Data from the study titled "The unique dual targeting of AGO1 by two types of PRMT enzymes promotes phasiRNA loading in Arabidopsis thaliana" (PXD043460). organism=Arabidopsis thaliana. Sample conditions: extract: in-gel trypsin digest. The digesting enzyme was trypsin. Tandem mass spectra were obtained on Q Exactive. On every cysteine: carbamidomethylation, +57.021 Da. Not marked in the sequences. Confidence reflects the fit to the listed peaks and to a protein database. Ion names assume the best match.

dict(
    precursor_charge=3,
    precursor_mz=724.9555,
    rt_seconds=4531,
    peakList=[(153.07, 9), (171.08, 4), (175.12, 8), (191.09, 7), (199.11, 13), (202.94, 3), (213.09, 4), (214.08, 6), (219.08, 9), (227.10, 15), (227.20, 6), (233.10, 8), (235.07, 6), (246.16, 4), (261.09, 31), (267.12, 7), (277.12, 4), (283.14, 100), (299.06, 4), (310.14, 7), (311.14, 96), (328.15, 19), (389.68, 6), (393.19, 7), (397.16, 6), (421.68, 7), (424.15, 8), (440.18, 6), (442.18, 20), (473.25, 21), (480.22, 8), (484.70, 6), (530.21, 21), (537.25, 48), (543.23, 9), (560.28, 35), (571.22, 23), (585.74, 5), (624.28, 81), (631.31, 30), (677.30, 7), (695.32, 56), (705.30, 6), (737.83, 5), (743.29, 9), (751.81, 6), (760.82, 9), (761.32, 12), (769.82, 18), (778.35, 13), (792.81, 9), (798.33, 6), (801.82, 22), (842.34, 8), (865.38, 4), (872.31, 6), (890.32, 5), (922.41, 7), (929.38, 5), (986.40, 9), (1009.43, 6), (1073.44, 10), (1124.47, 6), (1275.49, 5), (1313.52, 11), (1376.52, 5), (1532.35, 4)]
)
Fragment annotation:
  175.12 y1+
  246.16 y2+
  393.19 y3+
  480.22 y4+
  537.25 y5+
  624.28 y6+
  695.32 y7+
  842.34 y8+
  421.68 y8++
  929.38 y9+
  986.40 y10+
  1073.44 y11+
  1275.49 y13+
  1376.52 y14+
  801.82 y16++
  311.14 b2+
  442.18 b3+
  571.22 b4+
  473.25 y5-CH4SO+
  560.28 y6-CH4SO+
  631.31 y7-CH4SO+
  677.30 y7-H2O+
  778.35 y8-CH4SO+
  389.68 y8-CH4SO++
  922.41 y10-CH4SO+
  484.70 y10-H2O++
  1009.43 y11-CH4SO+
  1124.47 y12-CH4SO+
  585.74 y12-H2O++
  769.82 y16-CH4SO++
  792.81 y16-H2O++
  1313.52 b12-H2O+
  283.14 a2+
  543.23 a4+
  191.09 internal-M[Oxidation]A-CO
  199.11 internal-EP-CO
  219.08 internal-M[Oxidation]A
  227.10 internal-EP
  233.10 internal-ME-CO
  235.07 internal-SM[Oxidation]
  261.09 internal-ME
  310.14 internal-PET-H2O
  328.15 internal-PET
  424.15 internal-YME
  530.21 internal-PETSD
Candidate: FYMEPETSDSGSM[Oxidation]ASGSM[Oxidation]AR
Conf.: confident
Modified residues: oxidation on M13 and oxidation on M18
Precursor error: +0.0 ppm
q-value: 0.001
Measured neutral mass: 2171.845 Da